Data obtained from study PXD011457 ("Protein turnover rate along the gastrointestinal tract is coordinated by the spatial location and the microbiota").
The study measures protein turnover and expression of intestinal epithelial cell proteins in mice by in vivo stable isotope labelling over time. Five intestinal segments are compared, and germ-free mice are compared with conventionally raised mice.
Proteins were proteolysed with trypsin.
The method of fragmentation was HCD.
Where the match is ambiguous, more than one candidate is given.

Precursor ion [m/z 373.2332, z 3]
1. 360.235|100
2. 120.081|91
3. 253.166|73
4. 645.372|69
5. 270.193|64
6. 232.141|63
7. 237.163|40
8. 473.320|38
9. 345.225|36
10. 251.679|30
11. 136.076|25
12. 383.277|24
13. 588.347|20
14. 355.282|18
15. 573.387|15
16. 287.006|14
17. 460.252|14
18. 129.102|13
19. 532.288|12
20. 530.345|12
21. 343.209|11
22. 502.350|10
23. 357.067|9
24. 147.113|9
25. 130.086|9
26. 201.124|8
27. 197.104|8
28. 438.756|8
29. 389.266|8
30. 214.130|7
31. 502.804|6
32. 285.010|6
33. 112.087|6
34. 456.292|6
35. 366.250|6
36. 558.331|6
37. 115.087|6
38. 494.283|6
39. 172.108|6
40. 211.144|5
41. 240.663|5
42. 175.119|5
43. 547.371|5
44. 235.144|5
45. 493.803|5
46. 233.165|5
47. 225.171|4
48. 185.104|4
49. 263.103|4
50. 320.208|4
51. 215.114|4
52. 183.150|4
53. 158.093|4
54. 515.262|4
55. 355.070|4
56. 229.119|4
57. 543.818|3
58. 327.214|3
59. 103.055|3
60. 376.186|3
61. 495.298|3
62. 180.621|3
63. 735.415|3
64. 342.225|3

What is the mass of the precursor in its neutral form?
The expression (m/z − 1.00728) × 3 evaluates to 1116.678 Da.

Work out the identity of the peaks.
147.113 = y1 +K, 360.235 = y3 +GR, 180.621 = y3++, 473.320 = y4 +L, 237.163 = y4++, 588.347 = y5 +D, 735.415 = y6 +F, 502.804 = y8++ +RI, 270.193 = b2 +IR, 383.277 = b3 +I, 530.345 = b4 +F, 645.372 = b5 +D, 129.102 = y1-H2O, 130.086 = y1-NH3, 342.225 = y3-H2O, 343.209 = y3-NH3, 172.108 = y3-NH3++, 456.292 = y4-NH3, 493.803 = y8-H2O++, 253.166 = b2-NH3, 366.250 = b3-NH3, 355.282 = a3, 502.350 = a4, 201.124 = DL-CO internal, 214.130 = GR internal, 229.119 = DL internal, 263.103 = FD internal, 327.214 = LGR internal, 376.186 = IFD internal, 532.288 = RIFD internal, 112.087 = imm. R-NH3, 120.081 = imm. F

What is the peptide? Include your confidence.
IRIFDLGRK - 0.99